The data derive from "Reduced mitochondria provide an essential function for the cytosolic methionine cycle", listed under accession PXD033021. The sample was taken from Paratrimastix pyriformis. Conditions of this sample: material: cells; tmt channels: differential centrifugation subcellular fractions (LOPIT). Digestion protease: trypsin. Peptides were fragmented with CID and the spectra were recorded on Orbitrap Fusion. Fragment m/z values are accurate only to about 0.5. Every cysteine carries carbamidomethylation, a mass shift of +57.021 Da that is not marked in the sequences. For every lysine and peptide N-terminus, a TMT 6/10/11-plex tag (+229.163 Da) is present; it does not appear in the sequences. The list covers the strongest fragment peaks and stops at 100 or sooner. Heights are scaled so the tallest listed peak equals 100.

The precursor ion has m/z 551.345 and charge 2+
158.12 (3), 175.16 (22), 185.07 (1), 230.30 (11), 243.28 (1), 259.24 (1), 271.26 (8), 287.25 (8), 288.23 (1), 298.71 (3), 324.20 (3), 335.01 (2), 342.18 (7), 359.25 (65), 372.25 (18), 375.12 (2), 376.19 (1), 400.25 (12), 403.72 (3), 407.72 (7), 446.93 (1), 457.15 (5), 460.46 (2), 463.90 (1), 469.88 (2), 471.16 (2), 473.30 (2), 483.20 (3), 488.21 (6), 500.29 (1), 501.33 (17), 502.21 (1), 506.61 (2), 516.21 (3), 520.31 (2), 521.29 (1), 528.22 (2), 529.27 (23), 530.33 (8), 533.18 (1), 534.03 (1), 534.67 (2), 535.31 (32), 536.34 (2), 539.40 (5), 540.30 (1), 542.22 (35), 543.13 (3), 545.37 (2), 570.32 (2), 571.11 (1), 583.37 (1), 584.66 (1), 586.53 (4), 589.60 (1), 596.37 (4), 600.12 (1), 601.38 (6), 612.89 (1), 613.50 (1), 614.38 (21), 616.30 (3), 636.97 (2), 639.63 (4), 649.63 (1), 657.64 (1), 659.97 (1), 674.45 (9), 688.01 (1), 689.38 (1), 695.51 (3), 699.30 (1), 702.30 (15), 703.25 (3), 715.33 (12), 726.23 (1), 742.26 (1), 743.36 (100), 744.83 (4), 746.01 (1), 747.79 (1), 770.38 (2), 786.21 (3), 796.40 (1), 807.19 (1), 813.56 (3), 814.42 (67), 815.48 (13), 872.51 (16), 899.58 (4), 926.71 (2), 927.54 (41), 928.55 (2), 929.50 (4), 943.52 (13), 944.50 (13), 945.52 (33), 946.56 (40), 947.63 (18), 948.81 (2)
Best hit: GLTIEALR (99%)
Mods: only the fixed ones; Elemental formula: C46[13C]4H89N12[15N]O14; Theoretical neutral mass: 1100.6756 Da; Explained intensity: 57%; Backbone bonds with an ion: 7 of 7; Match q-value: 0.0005; Protein: glutamate--tRNA ligase (PAPYR_6554, A0ABQ8UM84); Residues: 510-517; Protein's organism: Paratrimastix pyriformis; Residues whose order the peaks leave open: none
Fragment annotation:
743.36	b5
814.42	b6
359.25	y3
927.54	b7
542.22	precursor-H2O++
175.16	y1
614.38	b4
372.25	a2
501.33	b3
702.30	y6
815.48	y7
400.25	b2
287.25	b1
342.18	y3-NH3
601.38	y5
488.21	y4
899.58	a7
596.37	b4-H2O
483.20	b3-H2O
158.12	y1-NH3
703.25	y6 13C
928.55	b7 13C
502.21	b3 13C